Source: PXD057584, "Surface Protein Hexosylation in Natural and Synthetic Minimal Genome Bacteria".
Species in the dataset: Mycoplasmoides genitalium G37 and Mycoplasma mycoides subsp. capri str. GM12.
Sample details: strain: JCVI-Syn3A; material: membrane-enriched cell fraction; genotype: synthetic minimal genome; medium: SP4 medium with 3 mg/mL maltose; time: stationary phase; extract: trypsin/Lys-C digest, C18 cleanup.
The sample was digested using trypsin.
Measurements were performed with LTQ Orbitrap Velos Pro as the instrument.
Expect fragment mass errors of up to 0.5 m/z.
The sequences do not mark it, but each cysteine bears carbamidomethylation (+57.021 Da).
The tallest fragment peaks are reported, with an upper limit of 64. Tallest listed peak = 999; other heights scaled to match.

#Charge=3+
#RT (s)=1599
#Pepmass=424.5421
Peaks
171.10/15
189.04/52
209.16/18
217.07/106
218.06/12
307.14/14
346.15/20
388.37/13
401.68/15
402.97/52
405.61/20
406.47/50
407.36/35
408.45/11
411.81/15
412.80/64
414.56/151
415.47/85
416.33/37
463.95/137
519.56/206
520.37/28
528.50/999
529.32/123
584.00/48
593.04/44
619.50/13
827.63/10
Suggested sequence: SEEVTEHEIAK - 99%
Modified residues: none; Chemical formula: C53H86N14O22; Precursor error: +0.3 ppm; Matched intensity: 65%; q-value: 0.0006; Precursor neutral mass: 1270.604 Da; Cleavage: one end was not made by the enzyme; Residues whose order the peaks leave open: T5-K11
Assignments: 189.04: a2 | 217.07: b2 | 346.15: b3 | 414.56: y7++ | 463.95: y8++ | 528.50: y9++ | 584.00: y10-H2O++ | 593.04: y10++